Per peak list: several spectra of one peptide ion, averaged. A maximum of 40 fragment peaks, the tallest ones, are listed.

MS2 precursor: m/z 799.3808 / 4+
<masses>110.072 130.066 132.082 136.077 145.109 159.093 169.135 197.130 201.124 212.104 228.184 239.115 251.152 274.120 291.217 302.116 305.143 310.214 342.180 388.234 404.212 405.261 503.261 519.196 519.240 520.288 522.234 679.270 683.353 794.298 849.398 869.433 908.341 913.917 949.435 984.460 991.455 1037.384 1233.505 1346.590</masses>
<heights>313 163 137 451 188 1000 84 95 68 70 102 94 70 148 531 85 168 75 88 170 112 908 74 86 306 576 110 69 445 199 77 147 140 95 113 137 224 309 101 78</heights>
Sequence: [+144.1021]-C[+57.0215]VDC[+57.0215]DNEPVLLHTEATVIDWYDNK[+144.1021]
ID confidence: very strong, 99%
Molecular formula: C133[13C]6H212N34[15N]2O46S2
Bond coverage: 18 of 23
Matched peaks:
291.217  y1
405.261  y2
520.288  y3
683.353  y4
342.180  y4(2+)
869.433  y5
984.460  y6
305.143  b1
404.212  b2
519.240  b3
679.270  b4
794.298  b5
908.341  b6
1037.384  b7
1233.505  b9
1346.590  b10
849.398  b13(2+)
913.917  b14(2+)
949.435  b15(2+)
388.234  y2-NH3
503.261  y3-NH3
991.455  b16-NH3(2+)
169.135  PV-CO internal
197.130  PV internal
201.124  TV internal
239.115  HT internal
251.152  LH internal
274.120  DW-CO internal
302.116  DW internal
310.214  PVL internal
110.072  imm(H)
136.077  imm(Y)
159.093  imm(W)
145.109  cleaved tag

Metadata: Organism(s): Plasmodium falciparum. Fragmented by HCD.